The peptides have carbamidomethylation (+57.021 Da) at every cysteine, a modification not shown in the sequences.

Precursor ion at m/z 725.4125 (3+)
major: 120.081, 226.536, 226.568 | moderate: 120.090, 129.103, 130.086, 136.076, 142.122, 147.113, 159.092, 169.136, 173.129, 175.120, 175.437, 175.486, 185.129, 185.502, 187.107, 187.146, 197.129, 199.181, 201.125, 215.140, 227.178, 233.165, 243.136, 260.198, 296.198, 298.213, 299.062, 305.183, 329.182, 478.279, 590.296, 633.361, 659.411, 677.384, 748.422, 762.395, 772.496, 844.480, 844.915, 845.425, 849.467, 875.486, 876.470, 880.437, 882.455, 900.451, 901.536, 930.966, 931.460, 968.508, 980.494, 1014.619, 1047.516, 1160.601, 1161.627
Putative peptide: WNKGVLDSFLIEITANILK [confident]
Chemical formula: C102H164N24O28
Theoretical neutral mass: 2173.2147 Da
Precursor error: +0.5 ppm
Cleavages seen: 9 of 18
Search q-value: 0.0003
Source protein: 6-phosphogluconate dehydrogenase, decarboxylating (FOMPIDRAFT_1021897, S8G1G7)
Stretches of unproven order: W1-S8, T14-N16
Identified fragments: 120.08 -> Imm-F | 901.54 -> y8 | 659.41 -> y6 | 159.09 -> Imm-W | 1014.62 -> y9 | 187.15 -> y3^2 | 772.50 -> y7 | 129.10 -> y1-H2O | 1047.52 -> b9 | 1160.60 -> b10 | 900.45 -> b8 | 147.11 -> y1 | 882.46 -> b8-H2O | 130.09 -> y1-NH3 | 260.20 -> y2

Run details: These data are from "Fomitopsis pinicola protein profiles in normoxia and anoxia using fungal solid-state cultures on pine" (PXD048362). Sampled organism(s): Fomitopsis pinicola. The protease used was trypsin. The instrument used was Orbitrap Exploris 480.